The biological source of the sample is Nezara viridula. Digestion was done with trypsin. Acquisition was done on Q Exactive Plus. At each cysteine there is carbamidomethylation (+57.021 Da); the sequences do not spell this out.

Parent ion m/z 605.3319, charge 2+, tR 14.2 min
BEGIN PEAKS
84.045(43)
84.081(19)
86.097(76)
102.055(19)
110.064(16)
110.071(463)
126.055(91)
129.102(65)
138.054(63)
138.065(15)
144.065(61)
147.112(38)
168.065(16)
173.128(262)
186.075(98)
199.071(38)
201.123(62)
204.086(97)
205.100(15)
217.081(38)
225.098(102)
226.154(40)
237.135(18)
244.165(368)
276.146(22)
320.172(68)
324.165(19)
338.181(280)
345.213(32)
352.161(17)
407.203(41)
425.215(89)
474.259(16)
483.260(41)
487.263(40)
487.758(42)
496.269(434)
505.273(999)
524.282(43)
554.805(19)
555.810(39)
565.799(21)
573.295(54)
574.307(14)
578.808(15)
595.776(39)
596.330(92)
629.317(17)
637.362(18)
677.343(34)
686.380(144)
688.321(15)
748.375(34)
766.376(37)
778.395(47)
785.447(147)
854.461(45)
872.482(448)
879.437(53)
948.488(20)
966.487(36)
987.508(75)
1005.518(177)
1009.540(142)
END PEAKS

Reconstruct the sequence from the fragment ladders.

Precursor m/z 605.3319 at 2+ works out to 1208.649 Da neutral mass.

y series, read from the C-terminus, starting from water plus a proton (19.018):
y1 147.112: +128.094 = K
y2 244.165: +97.053 = P
y3 345.213: +101.048 = T
y5 573.295: +228.082 = a gap consistent with M + P, or N + N
y6 686.380: +113.085 = L/I
y7 785.447: +99.067 = V
y8 872.482: +87.035 = S
y9 1009.540: +137.058 = H
Whole peptide (MH+) minus the last y ion: 200.12 = a gap consistent with L/I + S, or T + V

For the b series, read from the N-terminus and start from a proton (1.007):
b2 201.123: +200.116 = a gap consistent with L/I + S, or T + V
b3 338.181: +137.058 = H
b4 425.215: +87.034 = S
b5 524.282: +99.067 = V
b6 637.362: +113.080 = L/I
b ion 966.487: +329.125 = a stretch of undetermined residues
Final b -> MH+ less water: 225.16 = a gap consistent with K + P

The steps fix <200.116>HSVL<228.082>TPK, where a mass stands for residues that they leave open. L stands for leucine or isoleucine, which have the same mass.

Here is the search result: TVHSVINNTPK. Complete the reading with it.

200.116 = TV (calculated 200.116)
228.082 = NN (calculated 228.086)
Calculated mass 1208.651 Da; observed 1208.649 Da.

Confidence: 99%
Peak annotations: immonium K-NH3 at 84.08, immonium L/I at 86.10, immonium H at 110.07, y1-H2O at 129.10, y1 at 147.11, a2 at 173.13, b2 at 201.12, int(HS) at 225.10, y2-H2O at 226.15, int(VH) at 237.14, y2 at 244.17, b3-H2O at 320.17, int(VHS) at 324.17, b3 at 338.18, y3 at 345.21, b4-H2O at 407.20, b4 at 425.22, y9-H2O^2 at 496.27, y9^2 at 505.27, b5 at 524.28, y10^2 at 554.81, y5 at 573.30, prec-H2O^2 at 596.33, b6 at 637.36, y6 at 686.38, y7 at 785.45, y8-H2O at 854.46, y8 at 872.48, b9-H2O at 948.49, b9 at 966.49, y9 at 1009.54